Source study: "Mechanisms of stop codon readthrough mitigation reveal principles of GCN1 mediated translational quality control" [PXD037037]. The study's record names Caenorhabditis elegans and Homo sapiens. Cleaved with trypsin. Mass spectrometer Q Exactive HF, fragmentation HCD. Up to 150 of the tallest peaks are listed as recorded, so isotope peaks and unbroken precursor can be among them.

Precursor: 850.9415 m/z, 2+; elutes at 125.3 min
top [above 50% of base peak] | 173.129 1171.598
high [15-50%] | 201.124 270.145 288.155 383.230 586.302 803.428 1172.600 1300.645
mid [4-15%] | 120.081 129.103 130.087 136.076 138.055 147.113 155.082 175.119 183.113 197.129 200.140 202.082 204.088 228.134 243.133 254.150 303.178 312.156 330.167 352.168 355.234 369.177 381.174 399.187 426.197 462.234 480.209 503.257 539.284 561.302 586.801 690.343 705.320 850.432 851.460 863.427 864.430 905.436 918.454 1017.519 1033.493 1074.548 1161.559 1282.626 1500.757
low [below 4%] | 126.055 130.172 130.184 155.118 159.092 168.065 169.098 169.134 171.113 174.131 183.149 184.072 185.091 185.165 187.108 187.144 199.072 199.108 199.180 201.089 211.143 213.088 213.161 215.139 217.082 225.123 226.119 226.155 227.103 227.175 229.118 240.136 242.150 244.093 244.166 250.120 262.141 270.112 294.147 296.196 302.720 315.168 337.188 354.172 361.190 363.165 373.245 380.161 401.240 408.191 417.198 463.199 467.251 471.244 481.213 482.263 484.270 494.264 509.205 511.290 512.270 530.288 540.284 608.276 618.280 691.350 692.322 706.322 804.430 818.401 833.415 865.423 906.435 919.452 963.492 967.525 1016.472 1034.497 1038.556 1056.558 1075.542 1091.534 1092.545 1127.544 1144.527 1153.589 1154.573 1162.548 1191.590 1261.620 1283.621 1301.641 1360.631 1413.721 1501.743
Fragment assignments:
462.234 → y4
561.302 → y5
690.343 → y6
803.428 → y7
918.454 → y8
1017.519 → y9
1074.548 → y10
1171.598 → y11
586.302 → y11²⁺
1300.645 → y12
1413.721 → y13
1500.757 → y14
201.124 → b2
288.155 → b3
401.240 → b4
530.288 → b5
1153.589 → y11-H2O
1154.573 → y11-NH3
1282.626 → y12-H2O
183.113 → b2-H2O
270.145 → b3-H2O
383.230 → b4-H2O
512.270 → b5-H2O
173.129 → a2
373.245 → a4
155.082 → internal PG
199.108 → internal EP-CO
215.139 → internal IE-CO
225.123 → internal IE-H2O
227.103 → internal EP
229.118 → internal DI
243.133 → internal IE
254.150 → internal PGV
312.156 → internal SIE-H2O
330.167 → internal SIE
369.177 → internal PGVD
482.263 → internal PGVDI
174.131 → a2 13C
586.801 → y11²⁺ 13C
691.350 → y6 13C
804.430 → y7 13C
919.452 → y8 13C
1075.542 → y10 13C
1172.600 → y11 13C
1283.621 → y12-H2O 13C
1301.641 → y12 13C
Candidate: SISIEPGVDIEVTRAD, probability 99%
PTMs: none; Elemental formula: C72H121N19O28; Monoisotopic mass: 1699.8628 Da; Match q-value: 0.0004; Source protein: Small ribosomal subunit protein uS10 (rps-20, Q8WQA8); Organism: Caenorhabditis elegans; Specificity: one end was not made by the enzyme; Stretches of unproven order: S1-I2, T13-D16